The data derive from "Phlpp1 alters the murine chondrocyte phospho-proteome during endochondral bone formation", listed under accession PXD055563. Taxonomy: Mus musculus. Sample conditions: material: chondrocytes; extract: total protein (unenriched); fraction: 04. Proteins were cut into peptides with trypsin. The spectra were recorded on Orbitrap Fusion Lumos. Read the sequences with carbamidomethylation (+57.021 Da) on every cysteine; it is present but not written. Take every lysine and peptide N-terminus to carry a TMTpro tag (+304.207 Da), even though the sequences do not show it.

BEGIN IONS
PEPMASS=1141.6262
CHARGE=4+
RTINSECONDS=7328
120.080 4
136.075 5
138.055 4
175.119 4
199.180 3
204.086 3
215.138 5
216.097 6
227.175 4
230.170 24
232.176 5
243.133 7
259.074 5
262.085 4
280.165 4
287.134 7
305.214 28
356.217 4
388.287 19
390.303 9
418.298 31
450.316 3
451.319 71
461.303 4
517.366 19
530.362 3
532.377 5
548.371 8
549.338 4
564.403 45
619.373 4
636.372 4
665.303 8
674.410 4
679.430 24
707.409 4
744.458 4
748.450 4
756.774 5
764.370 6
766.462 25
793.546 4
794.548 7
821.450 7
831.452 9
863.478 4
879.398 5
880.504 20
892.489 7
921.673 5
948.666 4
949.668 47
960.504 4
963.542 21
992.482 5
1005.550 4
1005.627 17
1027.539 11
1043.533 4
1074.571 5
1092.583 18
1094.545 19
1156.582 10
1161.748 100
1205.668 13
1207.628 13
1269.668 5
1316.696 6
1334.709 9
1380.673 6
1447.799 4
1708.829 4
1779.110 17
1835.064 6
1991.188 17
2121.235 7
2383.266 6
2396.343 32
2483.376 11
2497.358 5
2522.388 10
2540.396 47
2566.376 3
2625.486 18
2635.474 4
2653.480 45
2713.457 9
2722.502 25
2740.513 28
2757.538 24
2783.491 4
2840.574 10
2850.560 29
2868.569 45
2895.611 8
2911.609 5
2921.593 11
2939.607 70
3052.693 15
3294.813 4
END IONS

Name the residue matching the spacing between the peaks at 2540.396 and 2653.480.
The difference is 113.084, which corresponds to leucine or isoleucine (L/I), residue mass 113.084.

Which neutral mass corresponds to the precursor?
Subtract 1.00728 from the m/z and multiply the result by 4: 4562.476 Da.

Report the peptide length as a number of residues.
The peptide is 30 residues long.

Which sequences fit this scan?
  IVKPNGEKPDEFESGISQALLELEM[+15.9949]NSDLK [99%]

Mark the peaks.
120.080 = imm F, 199.180 = internal-LL-CO, 215.138 = internal-LE-CO, 216.097 = internal-SQ, 227.175 = internal-LL, 243.133 = internal-LE, 262.085 = internal-M[+15.9949]N, 287.134 = internal-SQA, 305.214 = intact tag, 356.217 = internal-LLE, 390.303 = a1, 418.298 = b1, 451.319 = y1, 517.366 = b2, 530.362 = internal-KP, 532.377 = internal-VK, 564.403 = y2, 619.373 = internal-GEK, 679.430 = y3, 707.409 = b11+++, 748.450 = y4-H2O, 766.462 = y4, 863.478 = y5-NH3, 880.504 = y5, 921.673 = a3, 949.668 = b3, 963.542 = y6-CH4SO, 1027.539 = y6, 1092.583 = y7-CH4SO, 1156.582 = y7, 1205.668 = y8-CH4SO, 1269.668 = y8, 1334.709 = y9-CH4SO, 1380.673 = y9-H2O, 1779.110 = b8, 1991.188 = b10, 2396.343 = b13, 2483.376 = b14, 2522.388 = b15-H2O, 2540.396 = b15, 2625.486 = a16, 2635.474 = b16-H2O, 2653.480 = b16, 2722.502 = b17-H2O, 2740.513 = b17, 2840.574 = a18, 2850.560 = b18-H2O, 2868.569 = b18, 2911.609 = a19, 2921.593 = b19-H2O, 2939.607 = b19, 3052.693 = b20, 3294.813 = b22

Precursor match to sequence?
Using the theoretical m/z of 1141.6307, one obtains an error of -3.9 ppm.

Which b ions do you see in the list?
b1, b2, b3, b8, b10, b11, b13, b14, b15, b16, b17, b18, b19, b20 and b22.

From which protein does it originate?
Small ribosomal subunit protein eS7 (Rps7, P62082), residues 8 to 37.